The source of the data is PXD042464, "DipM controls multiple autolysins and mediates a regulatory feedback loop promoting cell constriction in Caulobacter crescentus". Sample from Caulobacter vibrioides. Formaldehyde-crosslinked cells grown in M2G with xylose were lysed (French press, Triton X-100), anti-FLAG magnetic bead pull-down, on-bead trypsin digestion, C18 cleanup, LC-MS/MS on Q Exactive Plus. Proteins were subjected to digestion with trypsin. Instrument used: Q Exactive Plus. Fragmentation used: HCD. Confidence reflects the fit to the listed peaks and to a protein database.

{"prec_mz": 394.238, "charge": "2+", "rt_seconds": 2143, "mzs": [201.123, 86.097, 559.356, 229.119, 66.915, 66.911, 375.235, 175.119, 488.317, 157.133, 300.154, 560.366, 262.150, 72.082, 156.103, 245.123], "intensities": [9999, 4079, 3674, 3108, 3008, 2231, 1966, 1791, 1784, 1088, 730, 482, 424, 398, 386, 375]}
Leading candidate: DLAILSR
Confidence: confident
Mods: none
Elemental formula: C34H62N10O11
Calculated monoisotopic mass: 786.4600 Da
Matched intensity: 79%
Bond coverage: 5 of 6
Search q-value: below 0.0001
Protein match: D-alanyl-D-alanine serine-type carboxypeptidase CrbA (crbA, A0A0H3C8K5)
Position in protein: 203-209
Order not fixed by the main ion series: D1-L2
Assignments:
  86.10 immonium L/I
  175.12 y1
  201.12 a2
  229.12 b2
  245.12 y2-NH3
  262.15 y2
  300.15 b3
  375.24 y3
  488.32 y4
  559.36 y5